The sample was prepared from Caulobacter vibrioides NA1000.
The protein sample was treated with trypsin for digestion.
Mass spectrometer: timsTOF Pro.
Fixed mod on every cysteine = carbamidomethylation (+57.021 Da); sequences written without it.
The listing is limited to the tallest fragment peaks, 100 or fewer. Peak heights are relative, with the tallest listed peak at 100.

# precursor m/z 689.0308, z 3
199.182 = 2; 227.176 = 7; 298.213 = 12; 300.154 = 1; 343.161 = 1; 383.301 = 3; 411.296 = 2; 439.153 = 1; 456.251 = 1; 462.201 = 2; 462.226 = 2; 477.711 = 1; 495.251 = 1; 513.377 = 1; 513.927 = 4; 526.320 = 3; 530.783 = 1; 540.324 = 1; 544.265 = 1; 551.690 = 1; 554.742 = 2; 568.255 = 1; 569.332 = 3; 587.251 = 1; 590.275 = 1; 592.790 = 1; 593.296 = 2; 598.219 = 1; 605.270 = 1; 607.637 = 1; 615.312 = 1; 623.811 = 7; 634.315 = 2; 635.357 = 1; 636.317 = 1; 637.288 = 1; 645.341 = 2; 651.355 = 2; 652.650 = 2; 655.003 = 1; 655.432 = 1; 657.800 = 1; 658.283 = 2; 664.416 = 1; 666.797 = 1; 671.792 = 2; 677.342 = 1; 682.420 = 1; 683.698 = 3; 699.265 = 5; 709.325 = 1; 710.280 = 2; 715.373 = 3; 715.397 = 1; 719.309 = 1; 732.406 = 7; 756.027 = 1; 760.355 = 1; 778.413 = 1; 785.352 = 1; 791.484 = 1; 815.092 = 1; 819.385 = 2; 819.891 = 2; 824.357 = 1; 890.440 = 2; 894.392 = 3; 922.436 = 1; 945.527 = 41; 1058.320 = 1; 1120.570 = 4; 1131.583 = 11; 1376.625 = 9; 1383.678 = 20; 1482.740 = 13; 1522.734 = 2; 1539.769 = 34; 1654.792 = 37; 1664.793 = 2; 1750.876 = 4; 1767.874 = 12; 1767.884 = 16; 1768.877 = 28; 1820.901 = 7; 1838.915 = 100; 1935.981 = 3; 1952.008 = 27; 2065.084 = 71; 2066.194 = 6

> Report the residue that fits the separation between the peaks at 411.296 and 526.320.
Peak-to-peak difference 115.024; matches aspartate (D), residue mass 115.027.

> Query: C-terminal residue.
Arginine (R)

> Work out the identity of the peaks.
199.182  a(2)
227.176  b(2)
298.213  b(3)
300.154  internal-ALD
383.301  a(4)
411.296  b(4)
526.320  b(5)
530.783  y(9)++
623.811  y(11)++
635.357  y(5)
664.416  b(7)-H2O
682.420  b(7)
715.373  y(6)-NH3
732.406  y(6)
819.385  y(15)-NH3++
819.891  y(15)-NH3++ iso1
945.527  y(8)
1120.570  b(11)
1131.583  y(10)
1383.678  y(12)
1482.740  y(13)
1522.734  y(14)-NH3
1539.769  y(14)
1654.792  y(15)
1750.876  y(16)-NH3
1767.874  y(16)
1820.901  y(17)-H2O
1838.915  y(17)
1952.008  y(18)
2065.084  precursor

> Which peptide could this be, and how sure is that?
{"LLALDGVHDADGRPFALER": "99%"}

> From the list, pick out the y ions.
y5, y6, y8, y9, y10, y11, y12, y13, y14, y15, y16, y17 and y18.

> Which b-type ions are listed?
b2, b3, b4, b5, b7 and b11.